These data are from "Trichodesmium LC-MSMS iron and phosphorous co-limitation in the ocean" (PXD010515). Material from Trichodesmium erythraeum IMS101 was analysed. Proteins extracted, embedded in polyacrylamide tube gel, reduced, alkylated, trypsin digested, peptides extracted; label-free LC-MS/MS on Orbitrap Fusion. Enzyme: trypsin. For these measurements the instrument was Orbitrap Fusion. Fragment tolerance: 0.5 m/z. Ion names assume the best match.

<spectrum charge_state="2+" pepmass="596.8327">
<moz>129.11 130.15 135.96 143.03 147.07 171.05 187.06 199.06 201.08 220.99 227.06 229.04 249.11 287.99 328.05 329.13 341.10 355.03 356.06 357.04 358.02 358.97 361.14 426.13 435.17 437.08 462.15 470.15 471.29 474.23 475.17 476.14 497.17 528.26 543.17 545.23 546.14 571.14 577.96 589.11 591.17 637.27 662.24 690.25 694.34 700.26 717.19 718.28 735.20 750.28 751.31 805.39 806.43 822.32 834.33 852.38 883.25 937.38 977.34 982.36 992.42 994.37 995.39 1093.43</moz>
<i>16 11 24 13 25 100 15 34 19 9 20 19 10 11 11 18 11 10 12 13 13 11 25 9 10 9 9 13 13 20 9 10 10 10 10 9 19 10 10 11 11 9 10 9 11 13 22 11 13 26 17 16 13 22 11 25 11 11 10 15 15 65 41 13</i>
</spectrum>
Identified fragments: y1 = 147.07, y3 = 361.14, y4 = 474.23, y5 = 637.27, y6 = 694.34, y7 = 822.32, y8 = 937.38, y9 = 994.37, y10 = 1093.43, b2 = 199.06, y7-NH3 = 805.39, a2 = 171.05, immonium Y = 135.96, y9 13C = 995.39
Peptide call: VVGDQGYLTIK
Confidence: 99%
Alternative assignments: none in contention
PTMs: none
Formula: C54H89N13O17
Error: +0.8 ppm
Explained intensity: 39%
From protein: Adenylate cyclase (Tery_2731, Q111A9)
Position in protein: 42-52
Observed mass: 1191.651 Da